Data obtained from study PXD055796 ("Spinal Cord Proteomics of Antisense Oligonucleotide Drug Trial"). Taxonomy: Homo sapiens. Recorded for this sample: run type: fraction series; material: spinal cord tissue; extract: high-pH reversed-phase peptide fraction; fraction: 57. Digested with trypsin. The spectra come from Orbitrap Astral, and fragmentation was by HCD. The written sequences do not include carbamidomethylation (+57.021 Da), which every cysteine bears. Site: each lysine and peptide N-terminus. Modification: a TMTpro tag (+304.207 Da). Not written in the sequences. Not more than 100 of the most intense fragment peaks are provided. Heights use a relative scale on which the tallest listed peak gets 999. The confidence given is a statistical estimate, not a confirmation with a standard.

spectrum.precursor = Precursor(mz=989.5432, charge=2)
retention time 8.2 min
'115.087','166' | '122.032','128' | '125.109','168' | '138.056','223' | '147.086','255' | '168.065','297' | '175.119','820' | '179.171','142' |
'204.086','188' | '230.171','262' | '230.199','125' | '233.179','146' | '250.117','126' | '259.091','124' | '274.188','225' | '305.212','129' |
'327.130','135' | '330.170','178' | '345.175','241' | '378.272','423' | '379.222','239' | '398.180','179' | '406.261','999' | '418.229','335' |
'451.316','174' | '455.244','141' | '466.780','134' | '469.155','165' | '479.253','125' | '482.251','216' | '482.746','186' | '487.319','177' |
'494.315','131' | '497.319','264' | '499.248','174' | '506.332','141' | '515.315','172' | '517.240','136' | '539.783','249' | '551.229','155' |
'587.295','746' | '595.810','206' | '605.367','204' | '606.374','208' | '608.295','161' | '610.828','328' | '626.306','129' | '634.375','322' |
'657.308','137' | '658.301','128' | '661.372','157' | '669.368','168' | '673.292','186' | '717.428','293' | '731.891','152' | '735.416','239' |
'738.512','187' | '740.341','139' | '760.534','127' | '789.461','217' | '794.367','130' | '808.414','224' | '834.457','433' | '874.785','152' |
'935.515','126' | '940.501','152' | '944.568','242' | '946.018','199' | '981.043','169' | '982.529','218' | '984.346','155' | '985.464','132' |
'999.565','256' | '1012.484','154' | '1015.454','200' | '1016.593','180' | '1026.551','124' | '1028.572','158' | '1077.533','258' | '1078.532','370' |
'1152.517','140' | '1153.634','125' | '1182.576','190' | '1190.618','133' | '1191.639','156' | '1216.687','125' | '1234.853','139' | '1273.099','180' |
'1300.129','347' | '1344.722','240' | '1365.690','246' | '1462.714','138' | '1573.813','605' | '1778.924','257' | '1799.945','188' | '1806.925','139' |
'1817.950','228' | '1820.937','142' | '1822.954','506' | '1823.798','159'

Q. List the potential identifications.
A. TVEEAENIAVTSGVVR (confidence 0.99)

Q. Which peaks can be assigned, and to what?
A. b1 406.261; y1 175.119; b5 834.457; a1 378.272; b3 634.375; y7 717.428; b7 1077.533; VTSG internal 345.175; y13 1344.722; y2 274.188; a3 606.374; b2-H2O 487.319; parent-NH3++ 981.043; b8 1190.618

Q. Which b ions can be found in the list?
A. b1, b3, b5, b7 and b8.

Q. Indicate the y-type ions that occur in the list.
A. y1, y2, y7 and y13.

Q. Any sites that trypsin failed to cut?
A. It has none.